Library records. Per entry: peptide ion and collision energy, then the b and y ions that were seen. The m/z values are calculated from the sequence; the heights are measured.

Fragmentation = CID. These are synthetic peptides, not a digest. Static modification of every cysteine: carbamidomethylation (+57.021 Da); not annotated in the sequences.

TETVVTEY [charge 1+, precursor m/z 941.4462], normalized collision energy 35
311.124 (0.02) "y2"
332.145 (0.07) "b3"
412.171 (0.07) "y3"
431.214 (0.15) "b4"
511.240 (0.26) "y4"
530.282 (0.65) "b5"
610.308 (0.07) "y5"
631.330 (0.33) "b6"
711.356 (0.15) "y6"
760.372 (1.00) "b7"

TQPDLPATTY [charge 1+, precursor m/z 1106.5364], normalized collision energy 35
552.266 (0.58) "y5"
555.277 (0.05) "b5"
665.350 (0.08) "y6"
723.367 (0.05) "b7"
824.415 (0.12) "b8"
877.430 (1.00) "y8"
925.463 (0.19) "b9"

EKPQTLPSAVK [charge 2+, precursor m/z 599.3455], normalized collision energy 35
246.181 (0.01) "y2"
258.145 (0.01) "b2"
355.198 (0.01) "b3"
470.777 (0.92) "y9(2+)"
483.256 (0.02) "b4"
501.303 (0.20) "y5"
534.824 (0.09) "y10(2+)"
614.387 (0.06) "y6"
697.388 (0.03) "b6"
715.435 (0.18) "y7"
794.441 (0.02) "b7"
843.493 (0.04) "y8"
940.546 (1.00) "y9"
952.510 (0.02) "b9"
1051.578 (0.04) "b10"

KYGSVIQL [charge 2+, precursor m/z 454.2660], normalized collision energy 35
132.102 (0.09) "y1"
260.160 (0.33) "y2"
292.166 (0.05) "b2"
324.689 (0.16) "b6(2+)"
349.187 (0.02) "b3"
373.245 (0.14) "y3"
388.719 (0.51) "b7(2+)"
436.219 (0.15) "b4"
472.313 (0.03) "y4"
535.287 (0.33) "b5"
559.345 (0.02) "y5"
616.366 (0.05) "y6"
648.372 (0.93) "b6"
776.430 (1.00) "b7"
779.430 (0.01) "y7"

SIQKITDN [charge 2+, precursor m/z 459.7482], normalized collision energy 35
133.061 (0.01) "y1"
201.123 (0.32) "b2"
248.088 (0.10) "y2"
329.182 (0.10) "b3"
349.135 (0.07) "y3"
359.690 (0.37) "y6(2+)"
393.721 (0.02) "b7(2+)"
416.232 (0.03) "y7(2+)"
570.361 (0.10) "b5"
590.314 (0.20) "y5"
671.409 (0.16) "b6"
718.373 (1.00) "y6"
786.436 (0.09) "b7"

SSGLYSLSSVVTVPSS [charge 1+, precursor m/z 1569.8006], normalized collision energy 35
708.356 (0.09) "b7"
795.388 (0.06) "b8"
975.536 (0.09) "y10"
981.489 (0.09) "b10"
1062.568 (0.50) "y11"
1080.557 (0.35) "b11"
1181.605 (0.12) "b12"
1280.673 (1.00) "b13"

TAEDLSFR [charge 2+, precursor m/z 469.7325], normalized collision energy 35
173.092 (0.27) "b2"
175.119 (0.02) "y1"
302.135 (0.09) "b3"
322.187 (0.08) "y2"
383.690 (0.07) "y6(2+)"
409.219 (0.27) "y3"
417.162 (0.08) "b4"
419.209 (0.02) "y7(2+)"
522.303 (0.12) "y4"
530.246 (0.11) "b5"
617.278 (0.03) "b6"
637.330 (0.31) "y5"
766.373 (1.00) "y6"
837.410 (0.02) "y7"

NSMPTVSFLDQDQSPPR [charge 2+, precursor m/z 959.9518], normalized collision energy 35
333.123 (0.03) "b3"
369.224 (0.25) "y3"
456.257 (0.09) "y4"
584.315 (0.08) "y5"
630.292 (0.07) "b6"
645.310 (0.02) "y11(2+)"
699.342 (0.13) "y6"
717.324 (0.03) "b7"
793.894 (1.00) "y14(2+)"
827.401 (0.15) "y7"
859.414 (0.25) "y15(2+)"
864.392 (0.02) "b8"
902.930 (0.05) "y16(2+)"
942.428 (0.34) "y8"
977.476 (0.02) "b9"
1055.512 (0.15) "y9"
1092.503 (0.05) "b10"
1202.580 (0.17) "y10"
1220.562 (0.04) "b11"
1289.612 (0.55) "y11"
1335.589 (0.04) "b12"
1388.680 (0.04) "y12"
1463.647 (0.05) "b13"
1489.728 (0.02) "y13"
1550.679 (0.16) "b14"
1586.781 (0.27) "y14"

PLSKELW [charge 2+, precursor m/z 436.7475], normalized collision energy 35
205.097 (0.30) "y1"
211.144 (0.21) "b2"
213.639 (0.01) "b4(2+)"
288.163 (0.04) "y4(2+)"
298.176 (0.03) "b3"
318.181 (0.08) "y2"
334.703 (0.07) "b6(2+)"
426.271 (0.04) "b4"
555.314 (0.04) "b5"
575.319 (0.03) "y4"
662.351 (1.00) "y5"
668.398 (0.43) "b6"
775.435 (0.15) "y6"

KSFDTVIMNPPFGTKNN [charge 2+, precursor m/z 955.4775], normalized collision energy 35
363.203 (0.06) "b3"
375.199 (0.02) "y3"
461.739 (0.04) "b8(2+)"
478.230 (0.11) "b4"
494.746 (0.04) "y9(2+)"
533.268 (0.04) "y5"
560.266 (0.02) "y10(2+)"
567.287 (0.07) "b10(2+)"
579.277 (0.06) "b5"
615.813 (0.02) "b11(2+)"
666.342 (0.06) "y12(2+)"
678.346 (0.20) "b6"
680.336 (0.09) "y6"
689.347 (0.06) "b12(2+)"
717.858 (0.02) "b13(2+)"
768.382 (0.02) "b14(2+)"
774.380 (0.13) "y14(2+)"
777.389 (0.11) "y7"
791.430 (0.20) "b7"
832.429 (0.15) "b15(2+)"
847.914 (0.06) "y15(2+)"
874.442 (1.00) "y8"
889.451 (0.41) "b16(2+)"
891.430 (0.37) "y16(2+)"
922.470 (0.63) "b8"
988.485 (0.17) "y9"
1036.513 (0.46) "b9"
1119.525 (0.19) "y10"
1133.566 (0.04) "b10"
1230.619 (0.04) "b11"
1232.609 (0.28) "y11"
1331.678 (0.06) "y12"
1377.687 (0.09) "b12"
1432.725 (0.15) "y13"
1535.756 (0.02) "b14"

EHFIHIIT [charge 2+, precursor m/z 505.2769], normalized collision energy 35
233.150 (0.09) "y2"
267.109 (0.06) "b2"
332.664 (0.02) "b5(2+)"
389.206 (0.32) "b6(2+)"
414.177 (0.05) "b3"
440.756 (0.06) "y7(2+)"
445.748 (1.00) "b7(2+)"
483.293 (0.38) "y4"
596.377 (0.04) "y5"
664.320 (0.05) "b5"
743.445 (0.09) "y6"
777.404 (0.17) "b6"
890.488 (0.12) "b7"

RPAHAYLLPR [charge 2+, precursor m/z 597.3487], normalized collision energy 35
254.161 (0.04) "b2"
272.172 (0.12) "y2"
348.682 (0.17) "b6(2+)"
385.256 (0.04) "y3"
405.224 (0.17) "b7(2+)"
435.253 (0.21) "y7(2+)"
462.257 (0.04) "b4"
498.340 (0.08) "y4"
519.298 (0.25) "y9(2+)"
533.294 (0.08) "b5"
661.403 (0.17) "y5"
696.358 (0.12) "b6"
732.440 (0.21) "y6"
809.442 (0.25) "b7"
869.499 (0.21) "y7"
922.526 (0.83) "b8"
940.536 (0.21) "y8"
1019.578 (0.12) "b9"
1037.589 (1.00) "y9"

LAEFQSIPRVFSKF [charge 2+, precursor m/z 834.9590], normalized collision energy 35
294.181 (0.03) "y2"
314.171 (0.04) "b3"
381.213 (0.03) "y3"
440.756 (0.02) "y7(2+)"
461.239 (0.03) "b4"
497.298 (0.03) "y8(2+)"
571.322 (0.01) "b10(2+)"
589.298 (0.03) "b5"
627.350 (0.10) "y5"
644.856 (0.01) "b11(2+)"
676.330 (0.09) "b6"
678.377 (0.13) "y11(2+)"
688.372 (0.09) "b12(2+)"
742.898 (0.17) "y12(2+)"
752.420 (0.12) "b13(2+)"
778.417 (0.27) "y13(2+)"
783.451 (0.09) "y6"
789.414 (0.18) "b7"
880.504 (1.00) "y7"
993.588 (0.13) "y8"
1042.568 (0.16) "b9"
1080.620 (0.23) "y9"
1141.636 (0.12) "b10"
1208.679 (0.15) "y10"
1288.705 (0.19) "b11"
1355.747 (0.02) "y11"
1375.737 (0.03) "b12"

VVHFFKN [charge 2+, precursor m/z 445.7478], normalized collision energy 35
133.061 (0.03) "y1"
199.144 (0.09) "b2"
261.156 (0.03) "y2"
336.203 (0.18) "b3"
346.679 (1.00) "y5(2+)"
379.721 (0.12) "b6(2+)"
396.214 (0.10) "y6(2+)"
408.224 (0.07) "y3"
483.271 (0.06) "b4"
555.293 (0.17) "y4"
630.340 (0.07) "b5"
692.352 (0.22) "y5"
758.435 (0.10) "b6"